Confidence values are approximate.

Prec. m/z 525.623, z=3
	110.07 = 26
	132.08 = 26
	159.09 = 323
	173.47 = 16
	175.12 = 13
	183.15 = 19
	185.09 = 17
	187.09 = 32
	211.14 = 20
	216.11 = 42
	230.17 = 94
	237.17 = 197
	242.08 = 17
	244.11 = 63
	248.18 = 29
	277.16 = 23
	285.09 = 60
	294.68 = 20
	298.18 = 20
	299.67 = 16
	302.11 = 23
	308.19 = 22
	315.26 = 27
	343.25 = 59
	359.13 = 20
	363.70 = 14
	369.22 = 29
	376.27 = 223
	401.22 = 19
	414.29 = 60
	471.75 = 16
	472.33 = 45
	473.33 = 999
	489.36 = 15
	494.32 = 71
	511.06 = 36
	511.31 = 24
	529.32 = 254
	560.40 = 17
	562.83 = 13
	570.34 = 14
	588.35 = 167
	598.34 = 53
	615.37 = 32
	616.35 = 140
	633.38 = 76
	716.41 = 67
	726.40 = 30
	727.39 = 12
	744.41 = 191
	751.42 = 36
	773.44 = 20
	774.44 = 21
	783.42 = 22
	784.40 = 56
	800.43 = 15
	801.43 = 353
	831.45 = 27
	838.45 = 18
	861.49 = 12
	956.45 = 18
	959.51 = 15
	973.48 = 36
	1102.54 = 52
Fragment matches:
376.27 y1
473.33 y2
237.17 y2^2
588.35 y3
294.68 y3^2
774.44 y4
831.45 y5
959.51 y6
343.25 b1
414.29 b2
529.32 b3
616.35 b4
744.41 b5
801.43 b6
1102.54 b8
570.34 y3-H2O
471.75 y6-NH3^2
511.31 b3-H2O
598.34 b4-H2O
726.40 b5-H2O
783.42 b6-H2O
784.40 b6-NH3
315.26 a1
716.41 a5
773.44 a6
216.11 internal-GW-CO
244.11 internal-GW
302.11 internal-WD
359.13 internal-GWD
159.09 imm(W)
230.17 intact tag
First choice: [TMT6plex]-IADSQGWDPK[TMT6plex]
Confidence: 99%
Next best: none found
Molecular formula: C65[13C]8H113N15[15N]2O21 | Monoisotopic mass: 1573.8506 Da | Protein: UV excision repair protein RAD23 (CTHT_0025730, G0S673)

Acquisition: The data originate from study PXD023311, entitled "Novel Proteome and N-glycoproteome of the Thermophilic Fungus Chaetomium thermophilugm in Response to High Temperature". The sample analysed here came from Thermochaetoides thermophila. Conditions of this sample: strain: CGMCC 3.17990; material: mycelium; medium: CCM medium; time: 3 days growth; temperature: 30, 50 and 55 °C mixed in one TMT set; fraction: 15. The peptides come from proteins digested with trypsin. The measurements used Q Exactive Plus as the mass spectrometer and HCD for fragmentation.